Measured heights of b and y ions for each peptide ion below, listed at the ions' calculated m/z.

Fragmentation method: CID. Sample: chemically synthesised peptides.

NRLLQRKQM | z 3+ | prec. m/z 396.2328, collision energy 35
[136.079,1] (b2²⁺)
[150.058,12] (y1)
[192.621,1] (b3²⁺)
[203.610,1] (y3²⁺)
[249.163,2] (b4²⁺)
[271.151,4] (b2)
[278.117,3] (y2)
[281.660,3] (y4²⁺)
[313.193,1] (b5²⁺)
[345.689,3] (y5²⁺)
[384.235,25] (b3)
[402.231,1] (y6²⁺)
[406.212,2] (y3)
[455.291,100] (b7²⁺)
[458.773,6] (y7²⁺)
[497.319,12] (b4)
[519.320,74] (b8²⁺)
[536.824,4] (y8²⁺)
[562.313,4] (y4)
[625.378,1] (b5)
[690.372,3] (y5)
[781.479,1] (b6)
[803.456,1] (y6)

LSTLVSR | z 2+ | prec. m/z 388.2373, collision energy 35
[175.119,5] (y1)
[201.123,42] (b2)
[237.655,3] (y4²⁺)
[262.151,19] (y2)
[288.179,12] (y5²⁺)
[302.171,4] (b3)
[331.695,2] (y6²⁺)
[361.219,65] (y3)
[415.255,16] (b4)
[474.303,26] (y4)
[514.324,10] (b5)
[575.351,100] (y5)
[601.356,3] (b6)
[662.383,16] (y6)

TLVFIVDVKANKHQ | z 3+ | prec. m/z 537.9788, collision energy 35
[215.139,8] (b2)
[263.640,1] (y4²⁺)
[284.135,1] (y2)
[299.159,1] (y5²⁺)
[314.207,3] (b3)
[363.206,1] (y6²⁺)
[412.741,3] (y7²⁺)
[461.276,1] (b4)
[470.254,1] (y8²⁺)
[508.313,1] (b9²⁺)
[519.788,3] (y9²⁺)
[526.273,1] (y4)
[574.360,1] (b5)
[576.330,8] (y10²⁺)
[597.310,1] (y5)
[600.853,1] (b11²⁺)
[649.864,25] (y11²⁺)
[664.900,1] (b12²⁺)
[673.428,1] (b6)
[699.399,100] (y12²⁺)
[725.405,1] (y6)
[733.430,1] (b13²⁺)
[755.941,1] (y13²⁺)
[788.455,1] (b7)
[824.474,1] (y7)
[887.524,1] (b8)
[939.501,1] (y8)
[1015.619,1] (b9)
[1038.569,1] (y9)
[1086.656,1] (b10)
[1151.653,1] (y10)
[1328.794,1] (b12)

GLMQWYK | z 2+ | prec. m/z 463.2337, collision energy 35
[147.113,6] (y1)
[171.113,19] (b2)
[302.153,9] (b3)
[310.176,13] (y2)
[312.661,1] (y4²⁺)
[378.181,70] (y5²⁺)
[430.212,6] (b4)
[434.723,5] (y6²⁺)
[496.255,14] (y3)
[616.291,8] (b5)
[624.314,41] (y4)
[755.354,100] (y5)
[779.354,21] (b6)

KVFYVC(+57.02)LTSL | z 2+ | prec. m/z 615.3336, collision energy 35
[219.134,13] (y2)
[228.171,2] (b2)
[319.189,1] (b5²⁺)
[320.182,9] (y3)
[375.239,12] (b3)
[399.204,1] (b6²⁺)
[433.266,6] (y4)
[455.746,1] (b7²⁺)
[506.270,6] (b8²⁺)
[538.302,19] (b4)
[549.786,13] (b9²⁺)
[593.296,87] (y5)
[637.371,100] (b5)
[692.365,14] (y6)
[797.401,10] (b6)
[855.428,11] (y7)
[910.486,24] (b7)
[1002.496,5] (y8)
[1011.533,37] (b8)
[1098.565,9] (b9)
[1101.565,1] (y9)

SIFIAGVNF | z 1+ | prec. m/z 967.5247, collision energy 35
[280.129,1] (y2)
[348.192,4] (b3)
[379.198,2] (y3)
[436.219,1] (y4)
[461.276,5] (b4)
[507.256,22] (y5)
[532.313,16] (b5)
[589.334,17] (b6)
[620.340,14] (y6)
[688.403,100] (b7)
[767.409,30] (y7)
[802.446,43] (b8)
[880.493,1] (y8)

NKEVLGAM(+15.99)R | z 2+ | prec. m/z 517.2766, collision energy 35
[175.119,3] (y1)
[236.132,1] (b4²⁺)
[243.145,23] (b2)
[282.152,1] (y5²⁺)
[321.184,1] (b6²⁺)
[322.154,3] (y2)
[331.686,1] (y6²⁺)
[372.188,32] (b3)
[393.191,5] (y3)
[396.208,1] (y7²⁺)
[430.221,1] (b8²⁺)
[450.213,55] (y4)
[460.255,16] (y8²⁺)
[471.256,30] (b4)
[563.297,54] (y5)
[584.340,24] (b5)
[641.362,4] (b6)
[662.365,65] (y6)
[712.399,3] (b7)
[791.408,100] (y7)
[859.434,4] (b8)
[919.503,1] (y8)

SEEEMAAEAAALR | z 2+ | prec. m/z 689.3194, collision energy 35
[217.082,8] (b2)
[288.203,32] (y2)
[346.124,15] (b3)
[359.240,100] (y3)
[430.277,85] (y4)
[475.167,26] (b4)
[501.314,72] (y5)
[516.761,7] (y10²⁺)
[581.282,20] (y11²⁺)
[606.208,44] (b5)
[630.357,89] (y6)
[677.245,61] (b6)
[701.394,92] (y7)
[748.282,41] (b7)
[772.431,94] (y8)
[877.324,36] (b8)
[903.472,47] (y9)
[948.362,58] (b9)
[1019.399,84] (b10)
[1032.514,33] (y10)
[1090.436,39] (b11)
[1161.557,21] (y11)
[1203.520,42] (b12)
[1290.599,2] (y12)

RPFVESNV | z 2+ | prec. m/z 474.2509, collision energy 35
[232.129,14] (y2)
[250.653,1] (b4²⁺)
[254.161,33] (b2)
[315.174,3] (b5²⁺)
[319.161,22] (y3)
[358.690,3] (b6²⁺)
[401.230,16] (b3)
[448.204,35] (y4)
[500.298,59] (b4)
[547.272,6] (y5)
[629.341,58] (b5)
[694.341,19] (y6)
[716.373,37] (b6)
[791.393,1] (y7)
[830.416,100] (b7)

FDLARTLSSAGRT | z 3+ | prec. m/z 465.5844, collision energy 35
[167.098,1] (y3²⁺)
[202.616,1] (y4²⁺)
[246.132,3] (y5²⁺)
[263.103,25] (b2)
[276.167,1] (y2)
[289.648,5] (y6²⁺)
[302.166,1] (b5²⁺)
[333.188,14] (y3)
[346.190,1] (y7²⁺)
[352.690,2] (b6²⁺)
[376.187,6] (b3)
[404.225,22] (y4)
[409.232,22] (b7²⁺)
[447.224,10] (b4)
[452.748,8] (b8²⁺)
[474.765,11] (y9²⁺)
[491.257,18] (y5)
[496.264,8] (b9²⁺)
[510.283,53] (y10²⁺)
[531.783,8] (b10²⁺)
[560.293,2] (b11²⁺)
[566.825,100] (y11²⁺)
[578.289,28] (y6)
[603.325,3] (b5)
[624.339,19] (y12²⁺)
[638.344,4] (b12²⁺)
[691.373,1] (y7)
[704.373,3] (b6)
[792.421,1] (y8)
[817.457,5] (b7)
[904.489,2] (b8)
[991.521,1] (b9)

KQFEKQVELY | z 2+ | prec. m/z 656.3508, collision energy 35
[182.081,1] (y1)
[257.161,4] (b2)
[295.165,14] (y2)
[331.187,1] (b5²⁺)
[390.219,1] (y6²⁺)
[395.216,2] (b6²⁺)
[404.229,6] (b3)
[424.208,2] (y3)
[444.751,5] (b7²⁺)
[509.272,16] (b8²⁺)
[523.276,2] (y4)
[528.274,1] (y8²⁺)
[533.272,15] (b4)
[565.814,100] (b9²⁺)
[592.303,4] (y9²⁺)
[651.335,1] (y5)
[661.367,6] (b5)
[779.430,8] (y6)
[789.425,6] (b6)
[888.494,20] (b7)
[908.472,5] (y7)
[1017.536,25] (b8)
[1055.541,20] (y8)
[1130.620,3] (b9)
[1183.599,14] (y9)

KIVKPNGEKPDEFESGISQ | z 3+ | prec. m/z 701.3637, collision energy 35
[234.108,8] (y2)
[235.178,1] (b4²⁺)
[242.186,1] (b2)
[341.255,1] (b3)
[347.193,1] (y3)
[369.237,1] (b7²⁺)
[404.214,1] (y4)
[433.758,1] (b8²⁺)
[469.350,1] (b4)
[491.246,1] (y5)
[497.806,2] (b9²⁺)
[546.332,1] (b10²⁺)
[566.402,1] (b5)
[603.846,3] (b11²⁺)
[618.791,1] (y11²⁺)
[620.289,1] (y6)
[668.367,3] (b12²⁺)
[680.445,1] (b6)
[683.312,2] (y12²⁺)
[737.467,1] (b7)
[741.901,2] (b13²⁺)
[767.357,1] (y7)
[806.422,5] (b14²⁺)
[817.371,1] (y15²⁺)
[849.938,5] (b15²⁺)
[866.509,1] (b8)
[878.449,10] (b16²⁺)
[881.418,1] (y16²⁺)
[896.400,1] (y8)
[930.952,4] (y17²⁺)
[934.991,100] (b17²⁺)
[978.507,51] (b18²⁺)
[987.494,9] (y18²⁺)
[994.604,1] (b9)
[1011.427,1] (y9)
[1091.657,1] (b10)
[1108.479,1] (y10)
[1206.684,1] (b11)
[1236.574,1] (y11)
[1335.727,1] (b12)
[1365.617,1] (y12)
[1422.638,1] (y13)
[1536.681,1] (y14)
[1633.734,1] (y15)

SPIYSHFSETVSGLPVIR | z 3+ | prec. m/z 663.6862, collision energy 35
[194.139,1] (y3²⁺)
[242.666,3] (y4²⁺)
[288.203,2] (y2)
[298.176,1] (b3)
[299.208,1] (y5²⁺)
[343.169,1] (b6²⁺)
[371.235,1] (y7²⁺)
[387.271,2] (y3)
[420.769,2] (y8²⁺)
[460.219,3] (b8²⁺)
[461.239,4] (b4)
[471.293,2] (y9²⁺)
[484.324,64] (y4)
[524.740,6] (b9²⁺)
[548.271,3] (b5)
[575.264,27] (b10²⁺)
[579.330,2] (y11²⁺)
[597.408,18] (y5)
[624.798,69] (b11²⁺)
[652.864,1] (y12²⁺)
[654.430,69] (y6)
[696.825,10] (b13²⁺)
[721.394,2] (y13²⁺)
[741.462,100] (y7)
[753.367,75] (b14²⁺)
[764.910,4] (y14²⁺)
[832.399,2] (b7)
[840.530,6] (y8)
[846.441,7] (y15²⁺)
[851.428,4] (b16²⁺)
[902.983,1] (y16²⁺)
[907.970,8] (b17²⁺)
[919.431,1] (b8)
[941.578,2] (y9)
[951.510,1] (y17²⁺)
[1048.473,4] (b9)
[1070.620,1] (y10)
[1149.521,7] (b10)
[1157.652,1] (y11)
[1248.589,2] (b11)
[1304.721,1] (y12)
[1335.622,1] (b12)
[1392.643,1] (b13)
[1441.780,1] (y13)
[1505.727,1] (b14)

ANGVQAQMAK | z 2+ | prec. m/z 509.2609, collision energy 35
[147.113,1] (y1)
[186.087,8] (b2)
[218.150,7] (y2)
[243.109,7] (b3)
[338.676,2] (y6²⁺)
[342.177,16] (b4)
[349.190,14] (y3)
[388.210,3] (y7²⁺)
[416.721,6] (y8²⁺)
[470.236,14] (b5)
[473.742,10] (y9²⁺)
[477.249,42] (y4)
[541.273,4] (b6)
[548.286,32] (y5)
[669.331,7] (b7)
[676.345,100] (y6)
[775.413,11] (y7)
[800.372,5] (b8)
[832.435,42] (y8)
[871.409,9] (b9)
[946.477,1] (y9)